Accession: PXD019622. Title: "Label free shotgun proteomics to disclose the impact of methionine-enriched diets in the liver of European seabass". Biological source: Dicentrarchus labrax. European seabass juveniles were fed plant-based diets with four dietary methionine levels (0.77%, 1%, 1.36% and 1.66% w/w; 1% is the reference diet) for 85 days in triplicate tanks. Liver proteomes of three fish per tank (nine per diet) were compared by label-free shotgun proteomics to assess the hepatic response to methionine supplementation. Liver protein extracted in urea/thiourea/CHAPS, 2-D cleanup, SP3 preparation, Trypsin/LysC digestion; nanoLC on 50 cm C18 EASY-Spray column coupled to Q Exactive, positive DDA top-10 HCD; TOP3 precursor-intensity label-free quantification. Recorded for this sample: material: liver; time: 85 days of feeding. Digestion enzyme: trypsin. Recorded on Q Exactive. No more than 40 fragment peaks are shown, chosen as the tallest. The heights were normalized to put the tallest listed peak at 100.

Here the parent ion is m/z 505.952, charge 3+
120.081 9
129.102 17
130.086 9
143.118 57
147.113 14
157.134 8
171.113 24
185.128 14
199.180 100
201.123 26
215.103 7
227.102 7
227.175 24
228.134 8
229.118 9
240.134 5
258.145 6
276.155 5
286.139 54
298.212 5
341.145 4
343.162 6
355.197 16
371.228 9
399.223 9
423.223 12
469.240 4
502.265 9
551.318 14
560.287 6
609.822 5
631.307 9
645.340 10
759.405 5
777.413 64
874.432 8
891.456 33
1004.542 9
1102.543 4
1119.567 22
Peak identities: 147.113 [y1], 276.155 [y2], 423.223 [y3], 551.318 [y4], 777.413 [y6], 891.456 [y7], 1004.542 [y8], 1119.567 [y9], 560.287 [y9 2+], 609.822 [y10 2+], 645.340 [y11 2+], 227.175 [b2], 298.212 [b3], 129.102 [y1-H2O], 130.086 [y1-NH3], 258.145 [y2-H2O], 759.405 [y6-H2O], 874.432 [y7-NH3], 1102.543 [y9-NH3], 199.180 [a2], 143.118 [internal-AV-CO], 157.134 [internal-IA-CO], 171.113 [internal-AV], 185.128 [internal-IA], 201.123 [internal-DI-CO], 215.103 [internal-VD], 227.102 [internal-PE], 228.134 [internal-IN], 229.118 [internal-DI], 286.139 [internal-AVD], 341.145 [internal-NPE], 343.162 [internal-DIN], 355.197 [internal-PEK], 399.223 [internal-IAVD], 469.240 [internal-NPEK], 502.265 [internal-PEKF], 631.307 [internal-PEKFE], 120.081 [imm. F]
Proposed peptide: IIAVDINPEKFEK 0.99
Modified residues: none; Molecular formula: C70H114N16O21; Calculated monoisotopic mass: 1514.8344 Da; Bond coverage: 10 of 12; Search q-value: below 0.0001; From protein: Enoyl reductase (ER) domain-containing protein (LOC127357745, A0A8P4GNS5); Protein positions: 265-277; Species: Dicentrarchus labrax; Measured neutral mass: 1514.834 Da